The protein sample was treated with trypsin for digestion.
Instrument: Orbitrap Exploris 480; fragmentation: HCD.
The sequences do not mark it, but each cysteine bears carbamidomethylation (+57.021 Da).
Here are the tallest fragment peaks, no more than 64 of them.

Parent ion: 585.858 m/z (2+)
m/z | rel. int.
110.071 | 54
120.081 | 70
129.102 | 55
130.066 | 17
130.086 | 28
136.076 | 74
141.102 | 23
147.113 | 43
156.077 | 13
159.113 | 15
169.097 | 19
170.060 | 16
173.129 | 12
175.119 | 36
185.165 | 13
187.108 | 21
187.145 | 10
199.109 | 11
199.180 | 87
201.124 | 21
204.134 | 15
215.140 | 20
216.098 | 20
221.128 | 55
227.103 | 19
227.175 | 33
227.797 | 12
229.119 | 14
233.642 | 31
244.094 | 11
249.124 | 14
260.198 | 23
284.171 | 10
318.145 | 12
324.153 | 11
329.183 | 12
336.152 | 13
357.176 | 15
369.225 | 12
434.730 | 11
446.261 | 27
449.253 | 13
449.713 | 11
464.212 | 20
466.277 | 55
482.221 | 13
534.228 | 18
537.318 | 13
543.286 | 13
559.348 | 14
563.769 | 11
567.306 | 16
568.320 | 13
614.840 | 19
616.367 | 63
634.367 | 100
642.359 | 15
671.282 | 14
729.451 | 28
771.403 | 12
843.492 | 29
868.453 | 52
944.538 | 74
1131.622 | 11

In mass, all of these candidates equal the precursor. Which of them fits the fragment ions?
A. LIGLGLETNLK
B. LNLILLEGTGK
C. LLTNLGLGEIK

LLTNLGLGEIK (C).

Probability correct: 0.99
Peak assignments:
147.113: y1
260.198: y2
446.261: y4
559.348: y5
616.367: y6
729.451: y7
843.492: y8
944.538: y9
227.175: b2
129.102: y1-H2O
130.086: y1-NH3
199.180: a2
329.183: internal-LTN
357.176: internal-GLGE